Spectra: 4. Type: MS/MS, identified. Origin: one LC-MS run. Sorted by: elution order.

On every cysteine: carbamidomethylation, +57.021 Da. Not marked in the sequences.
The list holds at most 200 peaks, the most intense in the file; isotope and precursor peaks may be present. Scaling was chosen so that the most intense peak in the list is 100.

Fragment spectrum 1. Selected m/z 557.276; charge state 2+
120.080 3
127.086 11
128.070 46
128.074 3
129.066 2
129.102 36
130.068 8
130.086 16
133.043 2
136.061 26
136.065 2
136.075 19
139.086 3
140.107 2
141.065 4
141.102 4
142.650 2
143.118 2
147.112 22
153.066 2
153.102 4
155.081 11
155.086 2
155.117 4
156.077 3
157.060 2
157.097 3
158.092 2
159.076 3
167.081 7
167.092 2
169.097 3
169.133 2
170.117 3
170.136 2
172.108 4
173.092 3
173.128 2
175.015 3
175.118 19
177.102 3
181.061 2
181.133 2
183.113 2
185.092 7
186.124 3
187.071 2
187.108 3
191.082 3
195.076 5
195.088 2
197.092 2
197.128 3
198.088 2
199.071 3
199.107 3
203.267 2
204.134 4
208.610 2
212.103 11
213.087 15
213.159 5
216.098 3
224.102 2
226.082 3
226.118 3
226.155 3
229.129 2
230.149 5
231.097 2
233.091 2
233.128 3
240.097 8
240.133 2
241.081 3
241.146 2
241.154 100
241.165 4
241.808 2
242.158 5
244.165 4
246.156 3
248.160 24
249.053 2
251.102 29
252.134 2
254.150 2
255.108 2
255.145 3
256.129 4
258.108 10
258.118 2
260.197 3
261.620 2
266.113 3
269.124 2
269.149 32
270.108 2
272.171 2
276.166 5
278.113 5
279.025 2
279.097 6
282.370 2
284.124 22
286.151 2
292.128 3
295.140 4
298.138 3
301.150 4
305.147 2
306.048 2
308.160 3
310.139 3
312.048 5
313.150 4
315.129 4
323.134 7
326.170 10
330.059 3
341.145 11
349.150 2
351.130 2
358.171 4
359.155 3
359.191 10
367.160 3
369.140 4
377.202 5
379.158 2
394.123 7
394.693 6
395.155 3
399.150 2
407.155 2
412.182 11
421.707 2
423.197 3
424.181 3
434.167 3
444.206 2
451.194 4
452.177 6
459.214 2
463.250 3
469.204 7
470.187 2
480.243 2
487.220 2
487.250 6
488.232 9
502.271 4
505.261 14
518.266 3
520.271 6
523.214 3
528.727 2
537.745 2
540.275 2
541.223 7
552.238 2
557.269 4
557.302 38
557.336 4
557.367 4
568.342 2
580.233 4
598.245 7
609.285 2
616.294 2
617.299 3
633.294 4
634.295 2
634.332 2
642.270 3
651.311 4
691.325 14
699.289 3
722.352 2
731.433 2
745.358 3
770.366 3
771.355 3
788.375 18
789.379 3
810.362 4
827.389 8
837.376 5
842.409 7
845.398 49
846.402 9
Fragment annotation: 147.112 -> y1 +K; 248.160 -> y2 +T; 377.202 -> y3 +E; 505.261 -> y4 +Q; 691.325 -> y6 +GE; 788.375 -> y7 +P; 394.693 -> y7++; 845.398 -> y8 +G; 140.107 -> b1 +(+26)-L; 269.149 -> b2 +E; 326.170 -> b3 +G; 480.243 -> b5 +PG; 609.285 -> b6 +E; 129.102 -> y1-H2O; 130.086 -> y1-NH3; 230.149 -> y2-H2O; 359.191 -> y3-H2O; 487.250 -> y4-H2O; 488.232 -> y4-NH3; 616.294 -> y5-H2O; 770.366 -> y7-H2O; 771.355 -> y7-NH3; 827.389 -> y8-H2O; 308.160 -> b3-H2O; 241.154 -> a2; 212.103 -> internal GPG; 266.113 -> internal EGP-H2O; 284.124 -> internal EGP; 315.129 -> internal GEQ; 341.145 -> internal EGPG; 359.155 -> internal QET; 412.182 -> internal PGEQ; 541.223 -> internal PGEQE; 642.270 -> internal PGEQET; 242.158 -> a2 iso1; 789.379 -> y7 iso1; 846.402 -> y8 iso1
Rank 1: (+26)-LEGPGEQETK (highly likely, 85%)
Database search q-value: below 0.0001
Residues the ladder does not order: none

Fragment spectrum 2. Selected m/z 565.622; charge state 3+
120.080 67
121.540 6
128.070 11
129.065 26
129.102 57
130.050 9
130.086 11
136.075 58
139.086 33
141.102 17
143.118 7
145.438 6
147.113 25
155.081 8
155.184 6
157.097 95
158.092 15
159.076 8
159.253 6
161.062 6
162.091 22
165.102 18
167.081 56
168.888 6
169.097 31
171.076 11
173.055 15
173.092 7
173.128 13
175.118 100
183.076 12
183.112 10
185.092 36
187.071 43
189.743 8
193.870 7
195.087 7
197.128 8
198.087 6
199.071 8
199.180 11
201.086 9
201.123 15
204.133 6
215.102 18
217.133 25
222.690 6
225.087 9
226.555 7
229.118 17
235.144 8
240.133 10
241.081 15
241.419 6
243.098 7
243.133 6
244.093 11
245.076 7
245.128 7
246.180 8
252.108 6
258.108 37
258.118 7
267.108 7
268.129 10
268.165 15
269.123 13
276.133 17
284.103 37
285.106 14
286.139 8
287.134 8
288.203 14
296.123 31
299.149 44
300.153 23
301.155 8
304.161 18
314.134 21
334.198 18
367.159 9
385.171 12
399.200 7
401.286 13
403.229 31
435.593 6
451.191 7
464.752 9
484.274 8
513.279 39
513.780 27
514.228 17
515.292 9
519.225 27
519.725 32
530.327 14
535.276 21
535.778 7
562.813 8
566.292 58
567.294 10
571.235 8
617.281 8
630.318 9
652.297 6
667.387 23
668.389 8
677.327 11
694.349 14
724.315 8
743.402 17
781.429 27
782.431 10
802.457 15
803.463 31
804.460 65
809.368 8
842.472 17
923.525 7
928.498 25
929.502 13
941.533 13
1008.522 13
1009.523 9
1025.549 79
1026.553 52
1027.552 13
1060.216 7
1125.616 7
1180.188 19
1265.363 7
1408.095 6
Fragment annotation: 175.118 -> y1 +R; 288.203 -> y2 +L; 401.286 -> y3 +I; 530.327 -> y4 +E; 667.387 -> y5 +H; 334.198 -> y5++; 781.429 -> y6 +N; 928.498 -> y7 +F; 464.752 -> y7++; 1025.549 -> y8 +P; 513.279 -> y8++; 562.813 -> y9++ +V; 185.092 -> b2 +(+26)-AS; 314.134 -> b3 +E; 385.171 -> b4 +A; 571.235 -> b6 +GE; 158.092 -> y1-NH3; 1008.522 -> y8-NH3; 167.081 -> b2-H2O; 296.123 -> b3-H2O; 367.159 -> b4-H2O; 652.297 -> b7-H2O; 157.097 -> a2; 286.139 -> a3; 258.108 -> internal EAG; 120.080 -> Imm-F; 513.780 -> y8++ iso1; 668.389 -> y5 iso1; 782.431 -> y6 iso1; 929.502 -> y7 iso1; 1009.523 -> y8-NH3 iso1; 1026.553 -> y8 iso1; 1027.552 -> y8 iso2
Rank 1: (+26)-ASEAGEVPFNHEILR (highly likely, 90%)
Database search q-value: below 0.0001
Residues the ladder does not order: A1-S2, G5-E6

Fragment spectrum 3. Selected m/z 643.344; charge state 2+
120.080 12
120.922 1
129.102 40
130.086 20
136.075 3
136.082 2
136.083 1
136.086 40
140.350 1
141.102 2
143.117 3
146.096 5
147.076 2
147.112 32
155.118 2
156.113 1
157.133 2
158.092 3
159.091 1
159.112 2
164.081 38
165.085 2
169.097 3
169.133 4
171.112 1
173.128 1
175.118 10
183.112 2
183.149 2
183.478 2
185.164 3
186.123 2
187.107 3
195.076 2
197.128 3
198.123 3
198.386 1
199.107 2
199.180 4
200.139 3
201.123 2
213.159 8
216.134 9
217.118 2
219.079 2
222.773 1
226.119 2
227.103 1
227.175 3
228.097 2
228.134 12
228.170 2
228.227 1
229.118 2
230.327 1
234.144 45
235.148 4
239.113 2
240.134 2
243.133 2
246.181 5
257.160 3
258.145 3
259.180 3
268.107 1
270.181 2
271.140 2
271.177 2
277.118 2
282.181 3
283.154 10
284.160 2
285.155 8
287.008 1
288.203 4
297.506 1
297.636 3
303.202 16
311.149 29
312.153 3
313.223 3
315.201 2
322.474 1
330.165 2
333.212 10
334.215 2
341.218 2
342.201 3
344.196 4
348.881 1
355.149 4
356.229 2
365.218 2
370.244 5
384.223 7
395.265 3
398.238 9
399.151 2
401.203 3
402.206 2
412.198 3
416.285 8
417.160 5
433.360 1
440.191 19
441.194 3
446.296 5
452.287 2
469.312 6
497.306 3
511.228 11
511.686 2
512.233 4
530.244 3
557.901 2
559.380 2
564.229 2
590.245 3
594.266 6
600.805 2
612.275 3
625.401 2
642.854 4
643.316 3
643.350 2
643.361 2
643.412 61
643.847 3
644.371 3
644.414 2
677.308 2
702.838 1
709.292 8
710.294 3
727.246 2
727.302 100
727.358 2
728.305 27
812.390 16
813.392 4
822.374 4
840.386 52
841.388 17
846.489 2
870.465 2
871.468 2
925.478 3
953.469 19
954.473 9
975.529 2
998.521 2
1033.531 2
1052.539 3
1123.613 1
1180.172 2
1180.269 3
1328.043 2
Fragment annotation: 147.112 -> y1 +K; 234.144 -> y2 +S; 333.212 -> y3 +V; 446.296 -> y4 +L; 559.380 -> y5 +I; 846.489 -> y8 +ATD; 975.529 -> y9 +E; 164.081 -> b1 +(+26)-H; 311.149 -> b2 +F; 440.191 -> b3 +E; 511.228 -> b4 +A; 612.275 -> b5 +T; 727.302 -> b6 +D; 840.386 -> b7 +I; 953.469 -> b8 +L; 1052.539 -> b9 +V; 129.102 -> y1-H2O; 130.086 -> y1-NH3; 216.134 -> y2-H2O; 217.118 -> y2-NH3; 315.201 -> y3-H2O; 594.266 -> b5-H2O; 297.636 -> b5-H2O++; 709.292 -> b6-H2O; 355.149 -> b6-H2O++; 822.374 -> b7-H2O; 136.086 -> a1; 283.154 -> a2; 412.198 -> a3; 812.390 -> a7; 925.478 -> a8; 159.112 -> internal VS-CO; 169.097 -> internal VS-H2O; 185.164 -> internal LV-CO; 187.107 -> internal VS; 199.180 -> internal IL-CO; 201.123 -> internal DI-CO; 213.159 -> internal LV; 227.175 -> internal IL; 229.118 -> internal DI; 277.118 -> internal FE; 312.153 -> internal TDI-H2O; 330.165 -> internal TDI; 342.201 -> internal DIL; 401.203 -> internal ATDI; 417.160 -> internal EATD; 120.080 -> Imm-F; 165.085 -> b1 iso1; 235.148 -> y2 iso1; 284.160 -> a2 iso1; 334.215 -> y3 iso1; 441.194 -> b3 iso1; 512.233 -> b4 iso1; 710.294 -> b6-H2O iso1; 728.305 -> b6 iso1; 813.392 -> a7 iso1; 841.388 -> b7 iso1; 954.473 -> b8 iso1
Rank 1: (+26)-HFEATDILVSK (highly likely, 90%)
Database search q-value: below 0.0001
Residues the ladder does not order: none

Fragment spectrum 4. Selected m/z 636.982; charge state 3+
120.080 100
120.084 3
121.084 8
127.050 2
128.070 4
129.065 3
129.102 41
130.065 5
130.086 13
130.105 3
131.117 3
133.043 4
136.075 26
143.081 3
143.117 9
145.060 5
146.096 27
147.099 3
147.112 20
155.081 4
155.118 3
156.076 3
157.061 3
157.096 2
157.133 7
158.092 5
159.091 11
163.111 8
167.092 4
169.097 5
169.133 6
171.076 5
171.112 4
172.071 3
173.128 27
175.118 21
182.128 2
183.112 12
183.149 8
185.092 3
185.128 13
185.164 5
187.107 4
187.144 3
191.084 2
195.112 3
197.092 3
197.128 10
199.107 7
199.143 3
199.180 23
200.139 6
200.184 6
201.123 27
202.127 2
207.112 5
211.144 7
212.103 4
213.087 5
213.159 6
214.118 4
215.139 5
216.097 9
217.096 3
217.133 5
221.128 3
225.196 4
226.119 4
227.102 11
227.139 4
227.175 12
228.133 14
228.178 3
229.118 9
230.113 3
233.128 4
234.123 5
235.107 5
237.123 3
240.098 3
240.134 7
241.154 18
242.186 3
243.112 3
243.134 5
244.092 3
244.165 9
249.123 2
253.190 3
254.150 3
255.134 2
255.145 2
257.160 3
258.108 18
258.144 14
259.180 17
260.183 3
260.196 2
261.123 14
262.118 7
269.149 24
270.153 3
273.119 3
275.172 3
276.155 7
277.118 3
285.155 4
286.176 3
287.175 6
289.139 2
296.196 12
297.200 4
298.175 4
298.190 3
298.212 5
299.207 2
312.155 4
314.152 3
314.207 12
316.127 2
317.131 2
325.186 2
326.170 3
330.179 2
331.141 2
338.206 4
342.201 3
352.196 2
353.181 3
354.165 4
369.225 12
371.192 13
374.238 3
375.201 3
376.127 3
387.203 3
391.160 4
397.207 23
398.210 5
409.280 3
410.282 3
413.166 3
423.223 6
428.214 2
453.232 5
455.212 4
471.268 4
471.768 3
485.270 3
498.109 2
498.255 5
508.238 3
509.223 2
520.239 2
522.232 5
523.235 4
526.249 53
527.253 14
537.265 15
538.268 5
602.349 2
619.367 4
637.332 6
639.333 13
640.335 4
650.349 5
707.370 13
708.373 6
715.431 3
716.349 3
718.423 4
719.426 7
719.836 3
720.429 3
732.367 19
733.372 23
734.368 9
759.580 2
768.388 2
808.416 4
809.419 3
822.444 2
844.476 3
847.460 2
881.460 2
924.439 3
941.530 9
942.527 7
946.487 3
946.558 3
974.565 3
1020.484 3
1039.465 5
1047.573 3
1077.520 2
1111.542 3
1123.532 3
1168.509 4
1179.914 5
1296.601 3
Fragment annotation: 147.112 -> y1 +K; 276.155 -> y2 +E; 423.223 -> y3 +F; 537.265 -> y4 +N; 650.349 -> y5 +I; 707.370 -> y6 +G; 808.416 -> y7 +T; 1123.532 -> y11; 269.149 -> b2 +(+26)-LE; 397.207 -> b3 +Q; 526.249 -> b4 +E; 639.333 -> b5 +L; 129.102 -> y1-H2O; 130.086 -> y1-NH3; 258.144 -> y2-H2O; 520.239 -> y4-NH3; 508.238 -> b4-H2O; 509.223 -> b4-NH3; 768.388 -> b6-H2O; 241.154 -> a2; 498.255 -> a4; 273.119 -> internal GNT; 285.155 -> internal GIN; 316.127 -> internal SGGN; 353.181 -> internal QEL-H2O; 371.192 -> internal QEL; 375.201 -> internal INF; 391.160 -> internal NFE; 120.080 -> Imm-F; 121.084 -> Imm-F iso1; 130.105 -> y1-H2O iso1; 270.153 -> b2 iso1; 398.210 -> b3 iso1; 527.253 -> b4 iso1; 538.268 -> y4 iso1; 640.335 -> b5 iso1; 708.373 -> y6 iso1; 809.419 -> y7 iso1
Rank 1: (+26)-LEQELFSGGNTGINFEK (highly likely, 90%)
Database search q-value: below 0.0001
Residues the ladder does not order: L1-E2, S7-N10

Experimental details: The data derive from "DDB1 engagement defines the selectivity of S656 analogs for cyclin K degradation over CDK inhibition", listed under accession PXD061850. Sample species: Homo sapiens. Peptides were produced with trypsin as the protease. Instrument: Q Exactive HF; fragmentation: HCD.